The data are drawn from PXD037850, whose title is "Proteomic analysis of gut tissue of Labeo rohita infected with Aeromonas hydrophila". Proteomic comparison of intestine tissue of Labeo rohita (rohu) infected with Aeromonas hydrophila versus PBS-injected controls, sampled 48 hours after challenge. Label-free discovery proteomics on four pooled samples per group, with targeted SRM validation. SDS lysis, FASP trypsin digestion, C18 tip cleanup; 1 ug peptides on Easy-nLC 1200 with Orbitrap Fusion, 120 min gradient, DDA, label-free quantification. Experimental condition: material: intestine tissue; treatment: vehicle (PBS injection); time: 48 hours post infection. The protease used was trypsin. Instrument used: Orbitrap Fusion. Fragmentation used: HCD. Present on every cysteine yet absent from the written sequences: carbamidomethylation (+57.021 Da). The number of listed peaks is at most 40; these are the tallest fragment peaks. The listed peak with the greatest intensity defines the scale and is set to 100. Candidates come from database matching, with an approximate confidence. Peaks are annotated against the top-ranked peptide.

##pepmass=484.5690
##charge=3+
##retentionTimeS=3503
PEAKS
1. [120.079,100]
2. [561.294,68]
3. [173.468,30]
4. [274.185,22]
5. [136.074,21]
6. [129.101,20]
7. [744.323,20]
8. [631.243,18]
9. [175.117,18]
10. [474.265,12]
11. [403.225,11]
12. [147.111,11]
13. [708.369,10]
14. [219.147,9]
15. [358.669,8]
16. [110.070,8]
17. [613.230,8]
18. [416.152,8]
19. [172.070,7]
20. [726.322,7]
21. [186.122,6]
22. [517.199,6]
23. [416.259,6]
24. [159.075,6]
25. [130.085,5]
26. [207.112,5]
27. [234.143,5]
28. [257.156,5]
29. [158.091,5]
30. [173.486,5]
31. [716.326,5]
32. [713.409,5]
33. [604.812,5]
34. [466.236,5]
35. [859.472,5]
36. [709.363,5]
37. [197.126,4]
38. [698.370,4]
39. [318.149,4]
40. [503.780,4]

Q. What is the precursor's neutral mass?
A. Using (m/z − 1.00728) × 3, the mass is 1450.685 Da.

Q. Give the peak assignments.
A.
175.117: y1 +R
274.185: y2 +V
403.225: y3 +E
474.265: y4 +A
561.294: y5 +S
708.369: y6 +F
416.152: b3 +DYH
517.199: b4 +T
631.243: b5 +N
744.323: b6 +L
158.091: y1-NH3
257.156: y2-NH3
613.230: b5-H2O
726.322: b6-H2O
716.326: a6
159.075: int SA
466.236: int HTNL
110.070: Imm-H
120.079: Imm-F
136.074: Imm-Y

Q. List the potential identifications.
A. DYHTNLFSAEVR (confidence 0.99)

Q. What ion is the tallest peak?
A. m/z 120.079: Imm-F, the immonium ion of phenylalanine.